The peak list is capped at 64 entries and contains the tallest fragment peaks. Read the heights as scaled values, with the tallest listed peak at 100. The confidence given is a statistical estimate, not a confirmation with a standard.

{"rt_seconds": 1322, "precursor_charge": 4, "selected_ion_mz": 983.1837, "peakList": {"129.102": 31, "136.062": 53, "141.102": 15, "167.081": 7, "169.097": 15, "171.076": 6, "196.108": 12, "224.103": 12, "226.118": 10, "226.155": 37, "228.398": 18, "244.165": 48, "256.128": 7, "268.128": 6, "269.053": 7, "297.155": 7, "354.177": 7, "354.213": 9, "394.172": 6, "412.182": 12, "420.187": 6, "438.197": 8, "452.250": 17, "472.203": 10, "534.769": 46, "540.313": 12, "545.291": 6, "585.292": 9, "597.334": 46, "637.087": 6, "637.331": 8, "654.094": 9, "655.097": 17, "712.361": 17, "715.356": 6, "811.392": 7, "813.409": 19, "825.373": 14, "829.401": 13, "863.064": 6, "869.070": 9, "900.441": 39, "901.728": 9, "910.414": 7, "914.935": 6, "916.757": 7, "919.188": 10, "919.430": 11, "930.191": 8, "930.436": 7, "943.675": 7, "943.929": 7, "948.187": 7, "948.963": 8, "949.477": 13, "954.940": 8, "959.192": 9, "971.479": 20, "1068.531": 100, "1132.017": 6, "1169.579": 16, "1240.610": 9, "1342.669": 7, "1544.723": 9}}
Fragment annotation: y2+ +PK at 244.165 | y5+ +PAQ at 540.313 | y6+ +G at 597.334 | y7+ +D at 712.361 | y8+ +T at 813.409 | y9+ +S at 900.441 | y10+ +A at 971.479 | y11+ +P at 1068.531 | y11++ at 534.769 | y12+ +T at 1169.579 | y12++ at 585.292 | y13+ +A at 1240.610 | y19++ at 948.963 | b2+ +TS[Phospho] at 269.053 | y1-H2O+ at 129.102 | y2-H2O+ at 226.155 | y3-H2O+ at 354.213 | b2-H3PO4+ at 171.076 | b3-H3PO4+ at 268.128 | int. PA-CO at 141.102 | int. PA at 169.097 | int. PQ at 226.118 | int. PAS at 256.128 | int. PAQ at 297.155 | int. GPAQ at 354.177 | int. KPPE at 452.250 | int. PASTD at 472.203
Proposed sequence: TS[Phospho]PSTPKPPEKPS[Phospho]S[Phospho]SPSTPQKSDTATPASTDGPAQPK
Confidence: very low
Alternative assignments: T[Phospho]SPSTPKPPEKPSS[Phospho]S[Phospho]PSTPQKSDTATPASTDGPAQPK (very low); T[Phospho]SPSTPKPPEKPS[Phospho]SS[Phospho]PSTPQKSDTATPASTDGPAQPK (very low); TSPSTPKPPEKPS[Phospho]S[Phospho]S[Phospho]PSTPQKSDTATPASTDGPAQPK (very low)
Same sequence; the site is what is uncertain.
Neutral mass: 3928.706 Da

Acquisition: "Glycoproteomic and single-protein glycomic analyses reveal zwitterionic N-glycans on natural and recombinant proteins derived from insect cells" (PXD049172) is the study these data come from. Species in the dataset: Spodoptera frugiperda and Trichoplusia ni. Conditions of this sample: strain: Sf9; material: whole cell lysate; medium: IPL-41 medium without additives; time: 4 days; extract: tryptic glycopeptides, IP-HILIC enriched; fraction: IP-HILIC fraction 37. Enzyme used for proteolysis: trypsin. Acquired on Orbitrap Exploris 480.